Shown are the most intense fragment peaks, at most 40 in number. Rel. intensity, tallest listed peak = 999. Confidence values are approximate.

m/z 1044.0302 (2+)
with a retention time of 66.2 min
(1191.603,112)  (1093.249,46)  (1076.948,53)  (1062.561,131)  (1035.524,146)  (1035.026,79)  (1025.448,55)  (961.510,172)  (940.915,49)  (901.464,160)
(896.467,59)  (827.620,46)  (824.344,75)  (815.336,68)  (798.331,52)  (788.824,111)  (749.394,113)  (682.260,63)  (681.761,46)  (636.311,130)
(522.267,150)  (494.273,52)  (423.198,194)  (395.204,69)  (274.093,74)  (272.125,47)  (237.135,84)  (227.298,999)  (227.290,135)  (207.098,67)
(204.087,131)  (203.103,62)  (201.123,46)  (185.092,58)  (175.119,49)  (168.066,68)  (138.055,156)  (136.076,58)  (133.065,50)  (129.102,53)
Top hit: N(+0.98)AVHVNLFETPVEAQYVR
Probability correct: 95%
Chemical formula: C94H143N25O29 | Theoretical neutral mass: 2086.0484 Da | Mass error: -1.2 ppm | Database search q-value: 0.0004 | Source protein: Lactadherin (MFGE8, Q08431) | Position in protein: 189-206 | Organism: Homo sapiens | Order not fixed by the main ion series: N1-V3, P11-V17
Peak identities: 175.119: y(1), 961.510: y(8), 1062.561: y(9), 1191.603: y(10), 901.464: y(15)(2+), 423.198: b(4), 522.267: b(5), 636.311: b(6), 749.394: b(7), 896.467: b(8), 395.204: a(4), 494.273: a(5), 1035.026: parent-H2O(2+), 1035.524: parent-NH3(2+), 136.076: imm(Y)

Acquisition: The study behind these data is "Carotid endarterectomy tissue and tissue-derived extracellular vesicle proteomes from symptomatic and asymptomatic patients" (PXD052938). The origin of the sample is Homo sapiens. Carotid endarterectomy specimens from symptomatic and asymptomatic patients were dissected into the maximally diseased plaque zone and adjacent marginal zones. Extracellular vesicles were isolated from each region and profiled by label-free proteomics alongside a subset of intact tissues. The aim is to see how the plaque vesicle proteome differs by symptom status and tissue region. The digestion used trypsin. Instrument: Orbitrap Exploris 480; fragmentation: HCD.